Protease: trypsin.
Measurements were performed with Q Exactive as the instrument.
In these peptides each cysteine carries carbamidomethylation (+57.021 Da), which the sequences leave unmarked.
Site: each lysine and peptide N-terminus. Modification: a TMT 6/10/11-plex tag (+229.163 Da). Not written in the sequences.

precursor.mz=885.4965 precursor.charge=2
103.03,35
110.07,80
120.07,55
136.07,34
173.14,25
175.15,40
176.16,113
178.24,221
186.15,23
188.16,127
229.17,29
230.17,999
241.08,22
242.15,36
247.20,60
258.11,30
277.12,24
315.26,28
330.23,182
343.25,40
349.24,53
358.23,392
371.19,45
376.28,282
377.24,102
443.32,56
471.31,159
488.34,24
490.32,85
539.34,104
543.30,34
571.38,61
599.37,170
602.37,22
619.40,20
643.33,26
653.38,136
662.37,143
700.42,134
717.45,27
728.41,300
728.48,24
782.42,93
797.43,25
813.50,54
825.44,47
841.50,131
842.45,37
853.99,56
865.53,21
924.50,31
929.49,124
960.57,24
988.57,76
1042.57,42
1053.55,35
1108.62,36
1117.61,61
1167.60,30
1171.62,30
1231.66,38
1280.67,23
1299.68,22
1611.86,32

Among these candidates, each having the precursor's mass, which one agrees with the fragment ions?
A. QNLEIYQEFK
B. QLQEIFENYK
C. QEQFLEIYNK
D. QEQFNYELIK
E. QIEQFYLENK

B fits best. Match counts for b and y ions: 2 for A, 16 for B, 6 for C, 2 for D and 8 for E.

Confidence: confident, 99%
Interpreted peaks: intact tag (230.17), internal-LQ (242.15), internal-QE (258.11), internal-FE (277.12), a(1) (330.23), b(1) (358.23), internal-LQE (371.19), y(1) (376.28), a(2) (443.32), b(2) (471.31), y(2) (539.34), a(3) (571.38), b(3) (599.37), y(3) (653.38), a(4) (700.42), b(4) (728.41), y(4) (782.42), a(5) (813.50), b(5) (841.50), y(5) (929.49), a(6) (960.57), b(6) (988.57), y(6) (1042.57), b(7) (1117.61), y(7) (1171.62), b(8) (1231.66), y(8) (1299.68)